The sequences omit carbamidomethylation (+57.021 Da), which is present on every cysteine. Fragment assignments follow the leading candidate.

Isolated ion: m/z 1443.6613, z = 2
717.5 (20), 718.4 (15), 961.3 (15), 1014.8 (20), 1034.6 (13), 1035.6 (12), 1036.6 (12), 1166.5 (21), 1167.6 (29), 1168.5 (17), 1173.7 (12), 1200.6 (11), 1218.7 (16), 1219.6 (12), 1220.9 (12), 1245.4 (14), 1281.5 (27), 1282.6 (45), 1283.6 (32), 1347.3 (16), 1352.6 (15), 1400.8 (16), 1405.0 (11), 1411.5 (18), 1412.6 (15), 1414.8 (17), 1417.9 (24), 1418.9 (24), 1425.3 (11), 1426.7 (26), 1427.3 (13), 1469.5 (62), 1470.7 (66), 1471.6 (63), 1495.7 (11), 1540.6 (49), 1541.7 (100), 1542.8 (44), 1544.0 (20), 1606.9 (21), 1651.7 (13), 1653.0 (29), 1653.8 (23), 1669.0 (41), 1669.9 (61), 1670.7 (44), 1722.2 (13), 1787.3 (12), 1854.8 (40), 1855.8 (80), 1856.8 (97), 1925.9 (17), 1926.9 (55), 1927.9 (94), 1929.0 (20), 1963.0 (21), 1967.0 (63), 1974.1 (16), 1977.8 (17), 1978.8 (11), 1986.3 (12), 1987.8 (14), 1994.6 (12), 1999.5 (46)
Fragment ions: 1166.5 -> y10; 1200.6 -> b11-18; 1218.7 -> b11; 1219.6 -> b11 iso1; 1281.5 -> y11; 1400.8 -> b13-17; 1417.9 -> b13; 1418.9 -> b13 iso1; 1469.5 -> y13; 1470.7 -> y13 iso1; 1540.6 -> y14; 1854.8 -> y16; 1925.9 -> y17
ID: LATTGQLYLAWQAGMDMCSAGWLADR
Reliability: 0.90
Other possibilities: n/a
Elemental formula: C126H192N34O38S3; Mass error: -7.6 ppm; Cleavages seen: 7 of 25; Organism: Homo sapiens

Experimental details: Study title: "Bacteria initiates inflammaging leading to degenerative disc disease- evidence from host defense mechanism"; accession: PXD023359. The sample under study is from Homo sapiens. The sample: clinical group: herniated disc. Digestion of the proteins employed trypsin. The instrument in this experiment was LTQ Orbitrap Velos; ions were fragmented by CID. Fragments were measured at unit resolution, so match them within 0.5 m/z.